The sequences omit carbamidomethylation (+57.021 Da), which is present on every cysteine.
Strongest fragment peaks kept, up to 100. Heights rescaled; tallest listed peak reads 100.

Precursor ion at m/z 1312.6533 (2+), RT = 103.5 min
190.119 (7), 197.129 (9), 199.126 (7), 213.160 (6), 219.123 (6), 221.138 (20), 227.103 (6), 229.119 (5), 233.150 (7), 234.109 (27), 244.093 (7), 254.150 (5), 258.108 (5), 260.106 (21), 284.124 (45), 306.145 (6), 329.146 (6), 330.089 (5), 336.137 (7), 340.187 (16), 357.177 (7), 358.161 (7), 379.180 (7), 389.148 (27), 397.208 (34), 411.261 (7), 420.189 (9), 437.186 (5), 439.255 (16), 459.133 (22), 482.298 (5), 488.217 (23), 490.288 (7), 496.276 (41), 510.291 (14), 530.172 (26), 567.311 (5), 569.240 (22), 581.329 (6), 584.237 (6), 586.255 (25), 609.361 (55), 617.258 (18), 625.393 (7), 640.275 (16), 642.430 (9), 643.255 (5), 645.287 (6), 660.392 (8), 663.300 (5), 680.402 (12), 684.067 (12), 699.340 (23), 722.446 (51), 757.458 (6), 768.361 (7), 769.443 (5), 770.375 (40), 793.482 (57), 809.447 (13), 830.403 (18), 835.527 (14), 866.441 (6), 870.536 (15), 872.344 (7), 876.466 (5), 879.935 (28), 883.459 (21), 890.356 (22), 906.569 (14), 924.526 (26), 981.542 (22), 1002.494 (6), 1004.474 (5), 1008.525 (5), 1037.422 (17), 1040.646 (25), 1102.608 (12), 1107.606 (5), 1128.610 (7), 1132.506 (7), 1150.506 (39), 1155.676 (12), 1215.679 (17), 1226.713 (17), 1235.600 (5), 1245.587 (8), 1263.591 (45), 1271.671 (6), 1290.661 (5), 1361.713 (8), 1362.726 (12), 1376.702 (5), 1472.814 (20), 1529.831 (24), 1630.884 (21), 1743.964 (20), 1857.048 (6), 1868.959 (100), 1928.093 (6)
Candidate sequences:
1. MQEVEGSEFILPADLVLLAMGFTN - 99%
PTMs: none
Intensity explained: 35%
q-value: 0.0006
Protein: Glutamate synthase [NADPH] small chain (gltD, Q0K673)
Residues: 389-412
Species: Cupriavidus necator
Observed mass: 2623.292 Da
Order not fixed by the main ion series: M1-Q2, G6-E8, P12-V16, M20-F22, T23-N24
Matched peaks: y2 = 234.109, b2 = 260.106, internal PAD = 284.124, internal GFT = 306.145, internal MGF = 336.137, internal QEV = 357.177, internal EVE = 358.161, b3 = 389.148, internal LPAD = 397.208, y4-H2O = 420.189, internal MGFT = 437.186, b4 = 488.217, internal PADLV = 496.276, y5 = 569.240, internal PADLVL = 609.361, b5 = 617.258, y6 = 640.275, y8 = 866.441, b8-H2O = 872.344, b8 = 890.356, b9 = 1037.422, b10-H2O = 1132.506, b10 = 1150.506, a11 = 1235.600, b11-H2O = 1245.587, b11 = 1263.591, y13 = 1361.713, y13 iso1 = 1362.726

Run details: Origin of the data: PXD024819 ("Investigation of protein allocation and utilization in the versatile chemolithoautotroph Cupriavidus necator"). The origin of the sample is Cupriavidus necator H16. Recorded for this sample: strain: H16 (DSM 428); genome: GCA_000009285.2; material: whole cells; setting: chemostat steady state; medium: minimal medium, ammonium limitation (fructose carbon source); dilution rate: 0.20 per hour. The protease used was trypsin. The peptide ions were fragmented by HCD; the mass spectrometer was Q Exactive HF.